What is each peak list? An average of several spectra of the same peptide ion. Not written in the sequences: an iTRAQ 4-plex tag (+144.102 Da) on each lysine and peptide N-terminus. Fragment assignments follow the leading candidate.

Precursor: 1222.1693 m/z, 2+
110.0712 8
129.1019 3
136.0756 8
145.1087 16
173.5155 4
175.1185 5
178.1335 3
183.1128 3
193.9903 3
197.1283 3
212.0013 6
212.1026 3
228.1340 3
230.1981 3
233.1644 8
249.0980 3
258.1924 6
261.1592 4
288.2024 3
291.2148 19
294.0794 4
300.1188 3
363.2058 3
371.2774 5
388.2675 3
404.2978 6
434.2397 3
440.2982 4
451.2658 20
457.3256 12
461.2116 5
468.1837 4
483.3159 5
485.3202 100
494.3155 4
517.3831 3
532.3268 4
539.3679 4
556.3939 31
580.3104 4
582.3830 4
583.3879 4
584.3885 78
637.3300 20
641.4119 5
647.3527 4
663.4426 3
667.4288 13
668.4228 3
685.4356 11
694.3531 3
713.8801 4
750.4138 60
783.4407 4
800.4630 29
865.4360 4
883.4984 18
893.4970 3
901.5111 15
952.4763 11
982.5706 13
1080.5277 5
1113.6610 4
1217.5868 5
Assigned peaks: 175.1185 y1 | 288.2024 y2 | 451.2658 y3 | 580.3104 y4 | 637.3300 y5 | 750.4138 y6 | 865.4360 y7 | 952.4763 y8 | 1080.5277 y9 | 1217.5868 y10 | 258.1924 b1 | 371.2774 b2 | 485.3202 b3 | 584.3885 b4 | 685.4356 b5 | 800.4630 b6 | 901.5111 b7 | 1113.6610 b9 | 434.2397 y3-NH3 | 667.4288 b5-H2O | 783.4407 b6-NH3 | 883.4984 b7-H2O | 982.5706 b8-H2O | 230.1981 a1 | 457.3256 a3 | 556.3939 a4 | 228.1340 int LN | 468.1837 int HQSD | 110.0712 imm. H | 136.0756 imm. Y | 145.1087 whole tag | 668.4228 b5-H2O iso1
Putative peptide: ILNVTDTVLIHQSDIGEYLR (prob. 0.99)
Modified residues: only the fixed ones; Elemental formula: C106[13C]3H179N28[15N]O34; Intensity explained: 79%; Order not shown by the fragments: V8-L9

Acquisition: The biological source of the sample is Plasmodium falciparum. For these spectra the fragmentation method was HCD.